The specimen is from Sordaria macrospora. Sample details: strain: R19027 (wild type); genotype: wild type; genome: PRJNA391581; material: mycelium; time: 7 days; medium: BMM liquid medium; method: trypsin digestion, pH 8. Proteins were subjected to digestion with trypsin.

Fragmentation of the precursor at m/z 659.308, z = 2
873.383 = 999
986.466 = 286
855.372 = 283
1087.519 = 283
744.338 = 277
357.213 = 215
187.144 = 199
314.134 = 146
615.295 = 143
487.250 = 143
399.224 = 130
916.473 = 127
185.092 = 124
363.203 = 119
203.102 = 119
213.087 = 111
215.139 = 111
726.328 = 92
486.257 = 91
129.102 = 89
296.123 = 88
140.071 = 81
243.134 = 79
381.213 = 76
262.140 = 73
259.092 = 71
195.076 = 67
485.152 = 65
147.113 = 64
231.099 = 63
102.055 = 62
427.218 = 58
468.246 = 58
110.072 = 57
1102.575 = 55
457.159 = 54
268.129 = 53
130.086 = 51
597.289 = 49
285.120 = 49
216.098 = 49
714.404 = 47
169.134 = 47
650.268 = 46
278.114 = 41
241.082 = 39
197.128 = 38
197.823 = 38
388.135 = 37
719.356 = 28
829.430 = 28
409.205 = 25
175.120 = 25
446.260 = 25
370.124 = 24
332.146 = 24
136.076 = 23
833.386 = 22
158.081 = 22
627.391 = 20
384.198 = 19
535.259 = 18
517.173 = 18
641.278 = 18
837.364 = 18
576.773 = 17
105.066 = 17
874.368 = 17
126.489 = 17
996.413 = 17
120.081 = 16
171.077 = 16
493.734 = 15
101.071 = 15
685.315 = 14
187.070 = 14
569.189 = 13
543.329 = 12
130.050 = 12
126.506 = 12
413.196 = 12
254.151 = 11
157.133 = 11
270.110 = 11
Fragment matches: 147.113 (y1+), 357.213 (y3+), 486.257 (y4+), 615.295 (y5+), 744.338 (y6+), 873.383 (y7+), 986.466 (y8+), 493.734 (y8++), 1087.519 (y9+), 231.099 (b2+), 332.146 (b3+), 129.102 (y1-H2O+), 130.086 (y1-NH3+), 468.246 (y4-H2O+), 597.289 (y5-H2O+), 726.328 (y6-H2O+), 855.372 (y7-H2O+), 535.259 (y9-H2O++), 213.087 (b2-H2O+), 314.134 (b3-H2O+), 427.218 (b4-H2O+), 685.315 (b6-H2O+), 102.055 (a1+), 203.102 (a2+), 187.144 (int TI-CO), 197.128 (int TI-H2O), 215.139 (int TI), 241.082 (int EE-H2O), 243.134 (int IE), 259.092 (int EE), 370.124 (int EEE-H2O), 388.135 (int EEE)
Peptide call: ETTIEEEELN(-17.03)K
Reliability: moderate, 75%
Other candidates: n/a
Precursor neutral mass: 1316.601 Da